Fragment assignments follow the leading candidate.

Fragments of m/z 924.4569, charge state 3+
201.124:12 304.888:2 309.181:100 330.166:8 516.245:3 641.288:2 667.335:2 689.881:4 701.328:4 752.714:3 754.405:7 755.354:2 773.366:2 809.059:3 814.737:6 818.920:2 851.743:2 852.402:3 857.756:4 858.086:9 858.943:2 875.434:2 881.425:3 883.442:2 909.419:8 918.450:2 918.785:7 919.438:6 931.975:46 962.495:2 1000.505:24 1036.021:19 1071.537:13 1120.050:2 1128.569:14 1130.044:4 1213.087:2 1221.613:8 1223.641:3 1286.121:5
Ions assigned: [(689.881, "y11^2"), (754.405, "y12^2 +E"), (818.920, "y13^2 +E"), (883.442, "y14^2 +E"), (931.975, "y15^2 +P"), (1000.505, "y16^2 +H"), (1036.021, "y17^2 +A"), (1071.537, "y18^2 +A"), (1128.569, "y19^2 +N"), (1221.613, "y20^2 +W"), (814.737, "y20^3"), (1286.121, "y21^2 +E"), (857.756, "y21^3"), (201.124, "b2 +SL"), (330.166, "b3 +E"), (516.245, "b4 +W"), (701.328, "b6 +NA"), (909.419, "b8 +AH"), (1120.050, "y19-NH3^2"), (1213.087, "y20-NH3^2"), (881.425, "a8"), (918.450, "prec-H2O^3"), (918.785, "prec-NH3^3"), (641.288, "internal-PEEER"), (858.086, "y21^3+i")]
Possible peptides: {"SLEWNAAHPEEERPANEYVVKRF": 0.99}
Monoisotopic mass: 2770.3463 Da
Error: +0.9 ppm
Share of listed intensity explained: 61%
Bonds covered: 11 of 22
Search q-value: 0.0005
Source protein: Uncharacterized protein (HERILL_LOCUS13176, A0A7R8YZ13)
Species: Hermetia illucens
Measured neutral mass: 2770.349 Da

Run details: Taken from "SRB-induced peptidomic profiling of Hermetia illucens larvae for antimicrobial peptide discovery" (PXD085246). The sample was obtained from Hermetia illucens. Sample conditions: material: whole larvae; time: fifth-instar larvae, 24 h after challenge; treatment: untreated control; extract: 8 M urea lysate, ultrafiltration filtrate (peptides). Measurement was carried out with no protease digestion. Spectra were acquired by HCD fragmentation; the instrument was Q Exactive HF-X.